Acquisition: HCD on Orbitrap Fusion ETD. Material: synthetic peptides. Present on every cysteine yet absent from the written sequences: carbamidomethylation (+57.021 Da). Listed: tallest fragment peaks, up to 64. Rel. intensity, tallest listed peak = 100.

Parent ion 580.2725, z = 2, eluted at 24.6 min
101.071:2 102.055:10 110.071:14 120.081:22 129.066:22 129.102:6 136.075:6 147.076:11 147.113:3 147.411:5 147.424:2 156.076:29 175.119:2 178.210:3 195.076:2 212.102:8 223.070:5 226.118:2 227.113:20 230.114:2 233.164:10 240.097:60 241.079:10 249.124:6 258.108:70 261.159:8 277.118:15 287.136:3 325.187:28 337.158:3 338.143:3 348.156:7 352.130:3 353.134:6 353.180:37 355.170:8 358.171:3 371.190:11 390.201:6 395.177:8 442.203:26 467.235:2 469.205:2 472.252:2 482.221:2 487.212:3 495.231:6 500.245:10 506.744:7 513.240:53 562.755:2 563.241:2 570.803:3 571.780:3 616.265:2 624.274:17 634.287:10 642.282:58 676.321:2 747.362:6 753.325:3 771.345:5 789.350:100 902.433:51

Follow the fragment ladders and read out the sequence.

The precursor m/z of 580.2725 at charge 2+ translates to a neutral mass of 1158.530 Da.

y ions: C-terminus first, starting mass water plus a proton (19.018):
y1 156.076: +137.058 = H
y2 227.113: +71.037 = A
y3 355.170: +128.057 = Q
y4 442.203: +87.033 = S
y5 513.240: +71.037 = A
y6 642.282: +129.042 = E
y7 789.350: +147.068 = F
y8 902.433: +113.083 = L/I
Between the last y ion and the whole peptide (MH+): 257.10 = a gap, perhaps A + W, or E + Q

b ladder as read from the N-terminus, with a proton (1.007) as the base:
b2 258.108: +257.101 = a gap, perhaps A + W, or C(+57.02) + P, or E + Q
b3 371.190: +113.082 = L/I

Partial sequence: (257.101 Da)LFEASQAH. Mass does not tell L from I, so L stands for either.

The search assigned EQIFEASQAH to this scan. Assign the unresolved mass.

- EQ: calculated 257.101, observed 257.101
Its calculated mass is 1158.531 Da, and the precursor gives 1158.530.

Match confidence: 0.99
Peaks accounted for:
mz,ion
101.07,Imm-Q
102.06,a1
110.07,Imm-H
120.08,Imm-F
156.08,y1
227.11,y2
230.11,a2
233.16,int IF-CO
240.10,b2-H2O
241.08,b2-NH3
249.12,int FE-CO
258.11,b2
261.16,int IF
277.12,int FE
287.14,int ASQ
337.16,y3-H2O
338.14,y3-NH3
348.16,int FEA
353.18,b3-H2O
355.17,y3
358.17,int ASQA
371.19,b3
390.20,int IFE
395.18,y7^2+
442.20,y4
495.23,y5-H2O
500.25,b4-H2O
506.74,y9-H2O^2+
513.24,y5
624.27,y6-H2O
642.28,y6
771.35,y7-H2O
789.35,y7
902.43,y8